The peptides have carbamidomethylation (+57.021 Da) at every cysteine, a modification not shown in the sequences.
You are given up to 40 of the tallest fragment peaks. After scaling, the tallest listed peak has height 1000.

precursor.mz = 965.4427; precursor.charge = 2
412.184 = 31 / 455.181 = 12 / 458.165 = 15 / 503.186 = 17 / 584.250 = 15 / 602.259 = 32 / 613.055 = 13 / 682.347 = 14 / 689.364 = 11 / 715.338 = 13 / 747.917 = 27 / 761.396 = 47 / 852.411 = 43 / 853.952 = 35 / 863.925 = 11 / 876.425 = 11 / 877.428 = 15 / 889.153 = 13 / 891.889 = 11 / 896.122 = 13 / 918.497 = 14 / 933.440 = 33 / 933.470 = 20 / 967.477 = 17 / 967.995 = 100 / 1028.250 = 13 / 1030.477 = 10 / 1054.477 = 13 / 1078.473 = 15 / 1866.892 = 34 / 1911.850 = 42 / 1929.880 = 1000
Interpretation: N[Deamidated]GACVVIHSDDPIM[Oxidation]TQR (85%); alternatively something else (15%)
Modifications: deamidation on N1 and oxidation on M14
Elemental formula: C78H128N24O29S2
Theoretical neutral mass: 1928.8720 Da
Precursor error: -0.6 ppm
Intensity explained: 72%
Measured neutral mass: 1928.871 Da
Order taken from the database: N1-V5, S9-D10, P12-R17
Identified fragments: 1929.880 -> prec | 761.396 -> y6 | 852.411 -> b8 | 933.440 -> prec-CH4SO++ | 602.259 -> b6 | 503.186 -> b5 | 1078.473 -> y9 | 584.250 -> b6-H2O | 1054.477 -> b10 | 715.338 -> b7 | 876.425 -> y7

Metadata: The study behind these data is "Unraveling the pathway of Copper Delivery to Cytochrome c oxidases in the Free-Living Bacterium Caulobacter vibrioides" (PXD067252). The biological material was derived from Caulobacter vibrioides NA1000. The sample: strain: NA1000; material: whole cells. The sample was digested using trypsin. Acquired on timsTOF Pro.